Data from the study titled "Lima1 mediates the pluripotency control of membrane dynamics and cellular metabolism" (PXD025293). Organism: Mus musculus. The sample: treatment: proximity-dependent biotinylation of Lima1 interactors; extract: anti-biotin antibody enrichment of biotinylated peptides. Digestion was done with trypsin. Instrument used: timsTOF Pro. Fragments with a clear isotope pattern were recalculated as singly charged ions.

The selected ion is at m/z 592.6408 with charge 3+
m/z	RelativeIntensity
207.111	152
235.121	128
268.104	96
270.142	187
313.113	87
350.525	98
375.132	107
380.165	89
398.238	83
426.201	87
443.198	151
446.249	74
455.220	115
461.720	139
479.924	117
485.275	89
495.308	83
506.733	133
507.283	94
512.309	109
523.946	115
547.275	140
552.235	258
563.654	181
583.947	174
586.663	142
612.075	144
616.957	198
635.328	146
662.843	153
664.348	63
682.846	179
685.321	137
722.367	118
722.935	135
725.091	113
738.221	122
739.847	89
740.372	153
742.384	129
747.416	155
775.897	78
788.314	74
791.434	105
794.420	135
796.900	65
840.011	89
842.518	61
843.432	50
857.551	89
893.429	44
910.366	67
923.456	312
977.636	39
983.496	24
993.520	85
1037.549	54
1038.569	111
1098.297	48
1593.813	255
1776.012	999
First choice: FHGTPVTIENFLSWK
How sure: highly likely, 90%
Chemical formula: C85H122N20O22; Monoisotopic mass: 1774.9043 Da; Mass error: -2.1 ppm; Explained intensity: 9%; Cleavages seen: 4 of 14; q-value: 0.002; Species: Mus musculus; Observed mass: 1774.901 Da
Peaks accounted for: y_6 794.42, y_7 923.46, b_7 740.37, b_13^2 722.37